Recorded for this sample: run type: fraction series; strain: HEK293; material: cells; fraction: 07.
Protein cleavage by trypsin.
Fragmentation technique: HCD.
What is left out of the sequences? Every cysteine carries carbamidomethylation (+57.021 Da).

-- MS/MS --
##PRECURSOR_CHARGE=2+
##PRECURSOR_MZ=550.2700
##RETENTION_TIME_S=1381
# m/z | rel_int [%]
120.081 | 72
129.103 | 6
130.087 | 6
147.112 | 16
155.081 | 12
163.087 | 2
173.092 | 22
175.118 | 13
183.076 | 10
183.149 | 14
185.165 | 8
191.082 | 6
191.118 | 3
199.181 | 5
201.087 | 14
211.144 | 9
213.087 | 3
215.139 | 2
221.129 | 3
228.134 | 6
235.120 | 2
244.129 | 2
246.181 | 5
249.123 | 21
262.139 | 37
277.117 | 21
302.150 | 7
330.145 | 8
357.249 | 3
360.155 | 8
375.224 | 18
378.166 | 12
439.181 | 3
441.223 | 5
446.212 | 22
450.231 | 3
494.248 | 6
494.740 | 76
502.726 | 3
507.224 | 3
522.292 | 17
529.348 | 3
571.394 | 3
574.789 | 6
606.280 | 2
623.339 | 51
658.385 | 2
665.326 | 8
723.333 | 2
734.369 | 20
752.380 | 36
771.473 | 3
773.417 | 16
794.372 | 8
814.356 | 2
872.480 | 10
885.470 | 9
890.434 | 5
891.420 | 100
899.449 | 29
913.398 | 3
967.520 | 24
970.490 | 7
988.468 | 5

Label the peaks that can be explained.
y1 +K at 147.11, y2 +N(+0.98) at 262.14, y3 +I at 375.22, y4 +F at 522.29, y5 +T at 623.34, y6 +E at 752.38, y7 +F at 899.45, y7++ at 450.23, y8 +A at 970.49, b2 +EA at 201.09, y1-H2O at 129.10, y1-NH3 at 130.09, y2-H2O at 244.13, y6-H2O at 734.37, y7-H2O++ at 441.22, b2-H2O at 183.08, b3-H2O at 330.15, a2 at 173.09, internal-TF-CO at 221.13, internal-TF at 249.12, internal-FE at 277.12, internal-FET-H2O at 360.16, internal-FET at 378.17, imm. F at 120.08

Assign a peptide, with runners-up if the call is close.
EAFETFIN(+0.98)K (0.99)

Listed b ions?
b2.

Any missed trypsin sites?
It has none.